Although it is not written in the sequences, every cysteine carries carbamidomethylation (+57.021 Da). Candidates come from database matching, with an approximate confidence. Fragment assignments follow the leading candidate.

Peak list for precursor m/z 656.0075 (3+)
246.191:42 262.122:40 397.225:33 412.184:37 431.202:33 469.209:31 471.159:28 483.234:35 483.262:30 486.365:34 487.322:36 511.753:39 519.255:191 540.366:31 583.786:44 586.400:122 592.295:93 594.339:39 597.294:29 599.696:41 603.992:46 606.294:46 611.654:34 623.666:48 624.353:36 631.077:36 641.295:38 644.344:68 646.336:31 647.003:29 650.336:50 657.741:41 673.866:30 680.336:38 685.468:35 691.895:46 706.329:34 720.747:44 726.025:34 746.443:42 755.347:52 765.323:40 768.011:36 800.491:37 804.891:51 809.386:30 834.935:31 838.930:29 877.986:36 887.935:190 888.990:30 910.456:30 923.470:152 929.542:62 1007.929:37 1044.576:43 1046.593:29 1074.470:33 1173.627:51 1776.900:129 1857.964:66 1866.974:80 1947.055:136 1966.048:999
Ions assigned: y4 at 487.32; y5 at 586.40; y6 at 685.47; y7 at 800.49; y8 at 929.54; y9 at 1044.58; y10 at 1173.63; y16 at 1866.97; b6 at 680.34; b7++ at 397.23; b9++ at 519.26; b10++ at 583.79; b11++ at 641.30; b16++ at 910.46; parent-NH3+++ at 650.34; parent at 1966.05
Likeliest peptide: VGKEHELEDEDVVQIVK
ID confidence: firm
Not ruled out: n/a
PTMs: none; Mass error: -2.4 ppm; Bonds covered: 10 of 16; Protein match: Developmentally-regulated G-protein 3 (DRG3, Q9SVA6); Residues: 351-367; Order taken from the database: G2-E6, Q14-V16

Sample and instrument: Biological source: Arabidopsis thaliana. The study seeks proteins that interact with the kinase BSK1 in Arabidopsis. Conditions of this sample: material: seedlings; time: 10 days; extract: anti-GFP immunoprecipitation. The protease used was trypsin. Mass spectrometer: timsTOF Pro. Fragmentation method: CID.